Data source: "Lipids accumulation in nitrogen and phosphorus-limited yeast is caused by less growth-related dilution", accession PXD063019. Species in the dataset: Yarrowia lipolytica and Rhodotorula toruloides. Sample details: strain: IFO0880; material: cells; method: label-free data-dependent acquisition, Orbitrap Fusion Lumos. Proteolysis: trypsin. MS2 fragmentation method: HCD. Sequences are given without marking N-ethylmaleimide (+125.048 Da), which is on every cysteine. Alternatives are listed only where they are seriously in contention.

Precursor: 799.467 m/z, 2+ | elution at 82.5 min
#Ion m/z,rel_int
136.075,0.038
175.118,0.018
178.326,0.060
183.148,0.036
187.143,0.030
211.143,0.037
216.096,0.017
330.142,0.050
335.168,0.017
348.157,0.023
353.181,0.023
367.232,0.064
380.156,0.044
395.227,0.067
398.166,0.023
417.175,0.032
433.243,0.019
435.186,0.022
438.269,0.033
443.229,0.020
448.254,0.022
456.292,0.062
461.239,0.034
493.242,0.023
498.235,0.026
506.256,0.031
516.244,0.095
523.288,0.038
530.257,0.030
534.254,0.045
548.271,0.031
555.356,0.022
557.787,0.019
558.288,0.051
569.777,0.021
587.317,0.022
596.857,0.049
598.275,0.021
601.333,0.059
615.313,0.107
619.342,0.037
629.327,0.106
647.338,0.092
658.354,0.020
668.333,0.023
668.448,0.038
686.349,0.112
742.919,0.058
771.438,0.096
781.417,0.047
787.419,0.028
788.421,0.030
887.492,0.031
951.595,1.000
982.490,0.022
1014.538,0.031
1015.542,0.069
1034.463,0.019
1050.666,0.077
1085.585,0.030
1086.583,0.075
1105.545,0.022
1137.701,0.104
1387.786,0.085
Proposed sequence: LPSYSVPSVIVPLAR
Probability correct: 0.99
Modified residues: none
Chemical formula: C75H124N18O20
Explained intensity: 56%
Backbone bonds with an ion: 9 of 14
Neutral mass: 1596.919 Da
Order not shown by the fragments: S3-Y4, P7-V9, P12-A14
Matched peaks: 951.595 = y9, 629.327 = b6-H2O, 1137.701 = y11, 647.338 = b6, 1387.786 = y13, 1050.666 = y10, 456.292 = y4, 742.919 = y14 2+, 330.142 = int. PSY-H2O, 534.254 = int. PSYSV, 668.448 = y6, 136.075 = Imm-Y, 619.342 = a6, 211.143 = b2, 183.148 = a2, 461.239 = b4, 548.271 = b5, 530.257 = b5-H2O, 348.157 = int. PSY, 555.356 = y5, 435.186 = int. PSYS, 443.229 = b4-H2O, 433.243 = a4, 175.118 = y1